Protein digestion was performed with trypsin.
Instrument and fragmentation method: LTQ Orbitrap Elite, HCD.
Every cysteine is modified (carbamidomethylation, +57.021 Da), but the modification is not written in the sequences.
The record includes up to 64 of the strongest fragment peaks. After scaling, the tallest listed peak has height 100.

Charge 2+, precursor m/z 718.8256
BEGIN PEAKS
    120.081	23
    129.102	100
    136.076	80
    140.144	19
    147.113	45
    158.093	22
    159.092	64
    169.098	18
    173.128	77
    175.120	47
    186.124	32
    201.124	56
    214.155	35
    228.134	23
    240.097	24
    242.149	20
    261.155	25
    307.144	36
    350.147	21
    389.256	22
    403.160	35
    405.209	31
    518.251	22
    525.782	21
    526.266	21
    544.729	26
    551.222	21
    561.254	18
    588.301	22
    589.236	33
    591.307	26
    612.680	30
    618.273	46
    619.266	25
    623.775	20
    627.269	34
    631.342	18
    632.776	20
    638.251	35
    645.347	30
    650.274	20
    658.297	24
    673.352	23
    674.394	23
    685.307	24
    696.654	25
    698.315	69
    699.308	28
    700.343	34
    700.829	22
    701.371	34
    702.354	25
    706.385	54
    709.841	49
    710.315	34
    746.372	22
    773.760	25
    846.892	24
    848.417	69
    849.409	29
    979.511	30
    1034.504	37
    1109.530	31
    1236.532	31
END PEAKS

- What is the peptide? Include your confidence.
  [-17.0265]-QQYWEQSDKGGK - 0.99

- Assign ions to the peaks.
  129.102	y1-H2O
136.076	imm. Y
147.113	y1
159.092	imm. W
186.124	y2-H2O
240.097	b2
261.155	y3
389.256	y4
403.160	b3
589.236	b4
591.307	y6
701.371	y7-H2O
702.354	y7-NH3
710.315	parent-NH3++
848.417	y8
1034.504	y9

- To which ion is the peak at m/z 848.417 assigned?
  The identity of the m/z 848.417 peak is y8: the last 8 residues (EQSDKGGK), charge 1+.